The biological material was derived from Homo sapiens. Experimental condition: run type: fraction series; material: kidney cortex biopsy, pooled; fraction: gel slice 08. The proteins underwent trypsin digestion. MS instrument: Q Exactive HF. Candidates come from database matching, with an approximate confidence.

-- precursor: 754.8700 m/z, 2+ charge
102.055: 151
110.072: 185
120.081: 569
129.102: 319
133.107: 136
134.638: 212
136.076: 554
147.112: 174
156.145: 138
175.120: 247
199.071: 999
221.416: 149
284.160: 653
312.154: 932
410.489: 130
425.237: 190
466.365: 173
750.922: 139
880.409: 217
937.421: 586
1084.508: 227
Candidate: [Delta:H(2)C(2)]-DGLLFGPYESQEK (prob. 85%)
Modifications: an acetaldehyde adduct on the N-terminus
Bond coverage: 6 of 12
Protein: Dimethylglycine dehydrogenase, mitochondrial (DMGDH, Q9UI17)
Precursor neutral mass: 1507.725 Da
Residues whose order the peaks leave open: D1-G2, P7-E12
Peak assignments: y1 at 147.112 | y7 at 880.409 | y8 at 937.421 | y9 at 1084.508 | b2 at 199.071 | b3 at 312.154 | b4 at 425.237 | y1-18 at 129.102 | a3 at 284.160 | E immonium at 102.055 | F immonium at 120.081 | Y immonium at 136.076